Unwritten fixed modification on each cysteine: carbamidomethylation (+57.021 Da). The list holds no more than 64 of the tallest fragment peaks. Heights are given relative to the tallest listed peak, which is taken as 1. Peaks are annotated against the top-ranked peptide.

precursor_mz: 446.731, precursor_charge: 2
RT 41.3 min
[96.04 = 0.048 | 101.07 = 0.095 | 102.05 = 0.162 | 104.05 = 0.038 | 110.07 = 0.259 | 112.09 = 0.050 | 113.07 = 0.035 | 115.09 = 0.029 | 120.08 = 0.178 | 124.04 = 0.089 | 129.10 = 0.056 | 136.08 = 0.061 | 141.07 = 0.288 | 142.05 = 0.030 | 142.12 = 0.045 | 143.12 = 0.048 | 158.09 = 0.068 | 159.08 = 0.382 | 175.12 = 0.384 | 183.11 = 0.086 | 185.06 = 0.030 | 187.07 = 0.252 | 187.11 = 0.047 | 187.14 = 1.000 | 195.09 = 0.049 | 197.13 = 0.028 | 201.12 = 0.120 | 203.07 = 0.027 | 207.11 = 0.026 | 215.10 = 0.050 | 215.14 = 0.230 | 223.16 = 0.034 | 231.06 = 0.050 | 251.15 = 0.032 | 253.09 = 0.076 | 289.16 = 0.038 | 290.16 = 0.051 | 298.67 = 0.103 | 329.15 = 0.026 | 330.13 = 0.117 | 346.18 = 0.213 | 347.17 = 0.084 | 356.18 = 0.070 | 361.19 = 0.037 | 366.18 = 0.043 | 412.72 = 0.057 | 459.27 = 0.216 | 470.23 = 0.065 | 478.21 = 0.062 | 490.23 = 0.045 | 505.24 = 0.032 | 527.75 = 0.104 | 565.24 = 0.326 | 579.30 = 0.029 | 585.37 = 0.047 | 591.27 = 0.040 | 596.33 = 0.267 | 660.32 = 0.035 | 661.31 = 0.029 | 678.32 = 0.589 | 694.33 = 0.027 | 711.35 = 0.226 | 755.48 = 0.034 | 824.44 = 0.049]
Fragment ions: 175.12: y1 +R | 478.21: y4 +MGD | 565.24: y5 +S | 678.32: y6 +I | 215.14: b2 +TI | 158.09: y1-NH3 | 329.15: y3-H2O | 660.32: y6-H2O | 197.13: b2-H2O | 187.14: a2 | 104.05: imm(M) | 112.09: imm(R-NH3)
Possible sequences:
1) TIISMGDR (99%)
Modified residues: none
From protein: Bis(5'-nucleosyl)-tetraphosphatase, symmetrical (apaH, Q1LJR7)
Residues: 67-74
Taxon: Cupriavidus metallidurans

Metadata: Sample source (organism): Cupriavidus metallidurans CH34. Recorded for this sample: medium: Tris-buffered mineral salt medium with sodium gluconate. Protein digestion was performed with trypsin. Acquired on Orbitrap Exploris 480 with HCD.